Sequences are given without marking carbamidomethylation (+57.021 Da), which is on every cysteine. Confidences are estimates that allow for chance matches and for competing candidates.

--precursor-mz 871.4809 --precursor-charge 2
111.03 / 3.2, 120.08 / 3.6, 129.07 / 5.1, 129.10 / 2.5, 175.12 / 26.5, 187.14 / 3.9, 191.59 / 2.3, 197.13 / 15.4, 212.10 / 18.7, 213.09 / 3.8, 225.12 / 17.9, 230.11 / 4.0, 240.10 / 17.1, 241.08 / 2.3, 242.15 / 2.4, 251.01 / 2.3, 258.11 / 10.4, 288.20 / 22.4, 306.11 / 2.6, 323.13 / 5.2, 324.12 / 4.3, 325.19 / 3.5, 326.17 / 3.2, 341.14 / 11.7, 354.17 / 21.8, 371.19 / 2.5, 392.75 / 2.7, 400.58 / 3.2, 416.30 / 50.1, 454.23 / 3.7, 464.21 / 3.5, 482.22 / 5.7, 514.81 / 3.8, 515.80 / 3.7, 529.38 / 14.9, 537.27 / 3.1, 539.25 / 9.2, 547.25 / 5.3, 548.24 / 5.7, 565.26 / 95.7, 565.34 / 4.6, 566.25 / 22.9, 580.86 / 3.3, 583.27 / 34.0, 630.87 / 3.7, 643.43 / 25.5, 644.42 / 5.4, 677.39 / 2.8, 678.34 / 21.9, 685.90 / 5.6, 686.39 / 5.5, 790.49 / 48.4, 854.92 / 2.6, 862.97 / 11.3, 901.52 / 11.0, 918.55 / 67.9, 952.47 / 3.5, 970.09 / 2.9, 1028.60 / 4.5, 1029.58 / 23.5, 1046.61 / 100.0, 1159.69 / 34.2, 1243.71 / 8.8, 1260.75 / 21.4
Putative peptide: (-17.03)-QLEQTLQQFNIKLR (confidence 99%)
Precursor error: -2.9 ppm
Bonds covered: 12 of 13
Taxon: Homo sapiens
Observed mass: 1740.947 Da
Marked peaks:
m/z 175.12: y1 +R
m/z 288.20: y2 +L
m/z 416.30: y3 +K
m/z 529.38: y4 +I
m/z 643.43: y5 +N
m/z 790.49: y6 +F
m/z 918.55: y7 +Q
m/z 1046.61: y8 +Q
m/z 1159.69: y9 +L
m/z 1260.75: y10 +T
m/z 630.87: y10^2
m/z 225.12: b2 +(-17.03)-QL
m/z 354.17: b3 +E
m/z 482.22: b4 +Q
m/z 583.27: b5 +T
m/z 952.47: b8 +LQQ
m/z 901.52: y7-17
m/z 1029.58: y8-17
m/z 1243.71: y10-17
m/z 685.90: y11-18^2
m/z 686.39: y11-17^2
m/z 464.21: b4-18
m/z 565.26: b5-18
m/z 678.34: b6-18
m/z 197.13: a2
m/z 326.17: a3
m/z 454.23: a4
m/z 862.97: prec-17^2
m/z 212.10: int. QT-18
m/z 230.11: int. QT
m/z 240.10: int. EQ-18
m/z 242.15: int. LQ
m/z 258.11: int. EQ
m/z 371.19: int. LEQ
m/z 120.08: Imm-F

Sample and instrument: The biological source of the sample is Homo sapiens. The digest was prepared with trypsin. The fragments were produced by HCD.